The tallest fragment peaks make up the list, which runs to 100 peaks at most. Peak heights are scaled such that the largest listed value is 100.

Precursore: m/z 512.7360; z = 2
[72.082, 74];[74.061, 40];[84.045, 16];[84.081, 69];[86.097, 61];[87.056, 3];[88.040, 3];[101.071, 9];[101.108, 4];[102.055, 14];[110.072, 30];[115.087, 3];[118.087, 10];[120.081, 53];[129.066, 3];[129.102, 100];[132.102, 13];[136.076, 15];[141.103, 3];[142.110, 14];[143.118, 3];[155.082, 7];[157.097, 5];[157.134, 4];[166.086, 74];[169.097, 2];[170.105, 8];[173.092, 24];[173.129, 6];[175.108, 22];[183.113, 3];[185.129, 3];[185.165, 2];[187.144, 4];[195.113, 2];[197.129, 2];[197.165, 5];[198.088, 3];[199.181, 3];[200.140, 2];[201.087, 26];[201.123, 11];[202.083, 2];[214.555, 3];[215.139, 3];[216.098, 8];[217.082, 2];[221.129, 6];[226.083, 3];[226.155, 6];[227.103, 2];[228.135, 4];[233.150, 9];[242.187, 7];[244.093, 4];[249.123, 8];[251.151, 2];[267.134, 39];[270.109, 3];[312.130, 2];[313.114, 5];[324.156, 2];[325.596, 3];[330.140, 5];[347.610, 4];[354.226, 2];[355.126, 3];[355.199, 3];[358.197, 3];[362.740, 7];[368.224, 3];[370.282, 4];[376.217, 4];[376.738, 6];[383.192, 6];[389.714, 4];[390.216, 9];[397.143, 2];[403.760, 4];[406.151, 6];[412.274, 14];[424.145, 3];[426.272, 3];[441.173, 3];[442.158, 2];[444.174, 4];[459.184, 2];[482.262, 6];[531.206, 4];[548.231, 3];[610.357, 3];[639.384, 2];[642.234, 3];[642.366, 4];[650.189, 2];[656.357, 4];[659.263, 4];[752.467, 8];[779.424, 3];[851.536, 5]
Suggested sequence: AEENSQVTF
How sure: 99%
Modifications: none
Molecular formula: C43H65N11O18
Calculated mass: 1023.4509 Da
From protein: Centlein (CNTLN, Q9NXG0)
Position in protein: 1068-1076
Organism: Homo sapiens
Peak annotations: 72.08: imm(V), 74.06: imm(T), 84.05: imm(E-H2O), 87.06: imm(N), 101.07: imm(Q), 102.06: imm(E), 120.08: imm(F), 166.09: y1, 173.09: a2, 201.09: b2, 249.12: y2-H2O, 267.13: y2, 312.13: int(NSQ-H2O), 330.14: int(NSQ), 444.17: b4, 459.18: int(ENSQ), 531.21: b5, 642.23: b6-NH3, 659.26: b6
Likely interfering peptide: KLKPGDLVGV/2 at m/z 513.33, with 118.09: y1, 175.11: y2, 242.19: b2, 370.28: b3, 639.38: b6, 656.36: y7, 752.47: b7, 851.54: b8

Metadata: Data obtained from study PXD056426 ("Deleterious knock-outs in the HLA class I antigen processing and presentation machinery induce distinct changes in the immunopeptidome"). The sample derives from Homo sapiens. HLA-I complexes immunoprecipitated with cross-linked W6/32 antibody from 10^8 cells, C18 desalting, iRT spike-in; Easy-nLC 1200 with 450 mm C18 column, 120 min gradient, Q Exactive HF-X, DDA Top20 and DIA. Sample details: strain: HAP1; material: cultured cells; extract: HLA class I immunopeptides (W6/32 immunoprecipitation). Enzyme field: none; sample not digested. Fragmentation mode: HCD.